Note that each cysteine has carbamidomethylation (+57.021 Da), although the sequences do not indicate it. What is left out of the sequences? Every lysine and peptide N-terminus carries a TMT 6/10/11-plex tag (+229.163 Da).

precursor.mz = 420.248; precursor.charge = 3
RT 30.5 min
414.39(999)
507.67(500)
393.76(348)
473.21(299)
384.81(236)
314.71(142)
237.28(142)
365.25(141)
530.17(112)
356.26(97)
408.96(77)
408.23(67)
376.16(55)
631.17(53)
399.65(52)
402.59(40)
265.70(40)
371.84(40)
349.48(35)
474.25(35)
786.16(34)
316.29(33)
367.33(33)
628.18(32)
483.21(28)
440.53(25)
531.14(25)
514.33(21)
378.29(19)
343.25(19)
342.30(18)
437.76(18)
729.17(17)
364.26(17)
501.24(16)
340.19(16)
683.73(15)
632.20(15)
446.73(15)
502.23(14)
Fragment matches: 237.28 y2^2; 265.70 y3^2; 314.71 b3^2; 316.29 y4^2; 356.26 b4-H2O^2; 365.25 b4^2; 376.16 y1; 384.81 b5-H2O^2; 393.76 b5^2; 414.39 precursor-H2O^3; 473.21 y2; 474.25 y2 13C; 530.17 y3; 531.14 y3 13C; 628.18 b3; 631.17 y4; 632.20 y4 13C; 786.16 b5
Best match: HFNTGPK
Certainty: 99%
Modifications: only the fixed ones | Calculated monoisotopic mass: 1257.7236 Da | Explained intensity: 72% | Protein's organism: Mus musculus | Measured neutral mass: 1257.722 Da | Stretches of unproven order: H1-N3

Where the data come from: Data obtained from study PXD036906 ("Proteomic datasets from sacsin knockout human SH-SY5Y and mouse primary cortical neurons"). In terms of species, the sample is from Mus musculus. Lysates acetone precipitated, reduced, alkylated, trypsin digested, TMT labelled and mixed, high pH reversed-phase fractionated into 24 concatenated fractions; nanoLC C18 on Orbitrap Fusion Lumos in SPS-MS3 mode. The enzyme used for digestion was trypsin. Precursor fragmentation: CID. Fragment m/z values are accurate only to about 0.5.